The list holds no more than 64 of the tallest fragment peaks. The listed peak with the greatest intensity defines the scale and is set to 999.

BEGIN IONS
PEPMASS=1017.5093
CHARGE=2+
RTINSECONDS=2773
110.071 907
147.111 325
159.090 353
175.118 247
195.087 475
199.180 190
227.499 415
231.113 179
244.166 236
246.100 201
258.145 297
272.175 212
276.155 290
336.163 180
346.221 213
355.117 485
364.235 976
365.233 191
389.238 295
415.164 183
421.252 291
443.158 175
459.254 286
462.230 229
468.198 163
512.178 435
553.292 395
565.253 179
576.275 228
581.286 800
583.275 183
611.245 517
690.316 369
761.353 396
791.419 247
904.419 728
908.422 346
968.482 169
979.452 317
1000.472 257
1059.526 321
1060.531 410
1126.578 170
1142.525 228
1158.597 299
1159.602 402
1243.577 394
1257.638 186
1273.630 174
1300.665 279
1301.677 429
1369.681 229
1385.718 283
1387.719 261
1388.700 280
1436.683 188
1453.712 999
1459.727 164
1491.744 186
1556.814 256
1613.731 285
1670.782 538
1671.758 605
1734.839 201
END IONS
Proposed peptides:
- LIHGC[+57.0215]PITYAFANNWEK: 90%
Modified residues: carbamidomethylation on C5
Chemical formula: C94H136N24O25S
Calculated monoisotopic mass: 2032.9829 Da
Precursor mass error: +10.4 ppm
Matched intensity: 56%
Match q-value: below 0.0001
From protein: Sulfotransferase 1B1 (SULT1B1, Q3T0Y3)
Taxon: Bos taurus
Ions assigned: 147.111 [y_1], 276.155 [y_2], 462.230 [y_3], 576.275 [y_4], 690.316 [y_5], 761.353 [y_6], 908.422 [y_7], 979.452 [y_8], 1142.525 [y_9], 1243.577 [y_10], 1453.712 [y_12], 1613.731 [y_13], 1670.782 [y_14], 904.419 [y_15^2], 364.235 [b_3], 421.252 [b_4], 581.286 [b_5], 791.419 [b_7], 1126.578 [b_10], 1273.630 [b_11], 258.145 [y_2-18], 1436.683 [y_12-17], 346.221 [b_3-18], 199.180 [a_2], 553.292 [a_5], 195.087 [internal HG], 355.117 [internal HGC[+57.0215]], 468.198 [internal IHGC[+57.0215]], 110.071 [imm H], 159.090 [imm W]

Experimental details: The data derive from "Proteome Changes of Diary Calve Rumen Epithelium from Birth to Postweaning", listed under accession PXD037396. The sample analysed here came from Bos taurus. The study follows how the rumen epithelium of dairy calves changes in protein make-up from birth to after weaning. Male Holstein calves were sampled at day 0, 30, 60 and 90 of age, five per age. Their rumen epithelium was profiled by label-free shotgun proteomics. Sample conditions: strain: Holstein; material: rumen epithelium. Proteins were subjected to digestion with trypsin. MS instrument: Q Exactive HF | fragmentation: HCD.